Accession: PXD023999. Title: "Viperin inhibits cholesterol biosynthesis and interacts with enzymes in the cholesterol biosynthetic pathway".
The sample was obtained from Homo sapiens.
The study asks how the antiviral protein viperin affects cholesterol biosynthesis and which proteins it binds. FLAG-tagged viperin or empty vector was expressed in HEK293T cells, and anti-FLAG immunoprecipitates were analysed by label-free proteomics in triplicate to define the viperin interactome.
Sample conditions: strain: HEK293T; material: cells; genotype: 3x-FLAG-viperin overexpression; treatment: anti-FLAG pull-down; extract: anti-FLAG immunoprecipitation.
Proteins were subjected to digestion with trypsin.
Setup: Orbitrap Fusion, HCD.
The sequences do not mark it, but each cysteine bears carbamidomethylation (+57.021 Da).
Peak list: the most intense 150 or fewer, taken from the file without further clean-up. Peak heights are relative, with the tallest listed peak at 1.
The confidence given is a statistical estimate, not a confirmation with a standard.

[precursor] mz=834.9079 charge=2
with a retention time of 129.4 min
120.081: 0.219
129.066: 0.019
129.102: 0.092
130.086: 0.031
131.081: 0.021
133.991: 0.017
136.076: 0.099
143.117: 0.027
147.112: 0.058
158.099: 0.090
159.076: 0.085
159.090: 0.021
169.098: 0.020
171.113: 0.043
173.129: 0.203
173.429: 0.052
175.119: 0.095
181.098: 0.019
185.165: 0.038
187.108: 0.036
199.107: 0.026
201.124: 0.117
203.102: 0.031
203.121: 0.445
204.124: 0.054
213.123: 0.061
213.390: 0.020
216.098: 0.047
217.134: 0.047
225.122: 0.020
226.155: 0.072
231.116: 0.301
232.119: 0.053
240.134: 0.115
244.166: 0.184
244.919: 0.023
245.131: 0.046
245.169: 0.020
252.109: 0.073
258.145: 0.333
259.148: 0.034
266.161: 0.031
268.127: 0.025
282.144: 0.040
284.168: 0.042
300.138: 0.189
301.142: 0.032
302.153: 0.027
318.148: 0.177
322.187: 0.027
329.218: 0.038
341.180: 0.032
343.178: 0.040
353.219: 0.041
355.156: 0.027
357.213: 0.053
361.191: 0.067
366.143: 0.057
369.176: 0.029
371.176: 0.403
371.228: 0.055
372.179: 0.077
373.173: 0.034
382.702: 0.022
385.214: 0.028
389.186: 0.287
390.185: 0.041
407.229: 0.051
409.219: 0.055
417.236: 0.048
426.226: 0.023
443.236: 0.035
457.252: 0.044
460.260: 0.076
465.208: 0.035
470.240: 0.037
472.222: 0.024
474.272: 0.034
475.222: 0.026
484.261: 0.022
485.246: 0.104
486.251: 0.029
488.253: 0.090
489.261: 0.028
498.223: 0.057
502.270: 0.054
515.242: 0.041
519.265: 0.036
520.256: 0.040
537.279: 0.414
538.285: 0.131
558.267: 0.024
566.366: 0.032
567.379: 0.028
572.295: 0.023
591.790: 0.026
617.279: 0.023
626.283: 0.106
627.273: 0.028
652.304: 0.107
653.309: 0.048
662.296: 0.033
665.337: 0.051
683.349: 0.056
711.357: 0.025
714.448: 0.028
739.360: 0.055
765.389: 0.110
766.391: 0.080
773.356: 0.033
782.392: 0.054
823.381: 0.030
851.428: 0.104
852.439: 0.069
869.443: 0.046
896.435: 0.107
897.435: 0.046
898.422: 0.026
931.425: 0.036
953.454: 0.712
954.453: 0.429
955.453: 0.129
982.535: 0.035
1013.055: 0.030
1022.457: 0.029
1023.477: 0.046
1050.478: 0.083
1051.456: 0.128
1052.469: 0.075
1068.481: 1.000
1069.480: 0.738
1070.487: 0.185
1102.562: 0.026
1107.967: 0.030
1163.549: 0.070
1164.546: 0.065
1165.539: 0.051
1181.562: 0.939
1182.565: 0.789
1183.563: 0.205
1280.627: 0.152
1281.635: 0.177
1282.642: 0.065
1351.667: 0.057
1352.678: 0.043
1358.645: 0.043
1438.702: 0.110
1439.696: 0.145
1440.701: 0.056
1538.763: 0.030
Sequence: MVSAVLN[Deamidated]GMLDQSFR - almost certain, 99%
Modified residues: deamidation on N7 | Mass error: +0.1 ppm | Bond coverage: 13 of 14 | Organism: Homo sapiens | Residues whose order the peaks leave open: M1-V2
Peaks accounted for:
175.119 → y(1)
322.187 → y(2)
409.219 → y(3)
537.279 → y(4)
652.304 → y(5)
765.389 → y(6)
896.435 → y(7)
953.454 → y(8)
1068.481 → y(9)
1181.562 → y(10)
1280.627 → y(11)
1351.667 → y(12)
1438.702 → y(13)
231.116 → b(2)
318.148 → b(3)
389.186 → b(4)
488.253 → b(5)
519.265 → y(4)-H2O
520.256 → y(4)-NH3
1051.456 → y(9)-NH3
1163.549 → y(10)-H2O
300.138 → b(3)-H2O
371.176 → b(4)-H2O
470.240 → b(5)-H2O
203.121 → a(2)
361.191 → a(4)
460.260 → a(5)
131.081 → internal SA-CO
143.117 → internal AV-CO
159.076 → internal SA
169.098 → internal VS-H2O
171.113 → internal AV
187.108 → internal VS
216.098 → internal QS
240.134 → internal VSA-H2O
245.131 → internal ML
258.145 → internal VSA
302.153 → internal GML
357.213 → internal VSAV
371.228 → internal SAVL
120.081 → imm(F)
204.124 → a(2) M+1
232.119 → b(2) M+1
259.148 → internal VSA M+1
301.142 → b(3)-H2O M+1
372.179 → b(4)-H2O M+1
390.185 → b(4) M+1
489.261 → b(5) M+1
538.285 → y(4) M+1
653.309 → y(5) M+1
766.391 → y(6) M+1
897.435 → y(7) M+1
954.453 → y(8) M+1
955.453 → y(8) M+2
1069.480 → y(9) M+1
1070.487 → y(9) M+2
1164.546 → y(10)-H2O M+1
1165.539 → y(10)-H2O M+2
1182.565 → y(10) M+1
1183.563 → y(10) M+2
1281.635 → y(11) M+1
1282.642 → y(11) M+2
1352.678 → y(12) M+1
1439.696 → y(13) M+1
1440.701 → y(13) M+2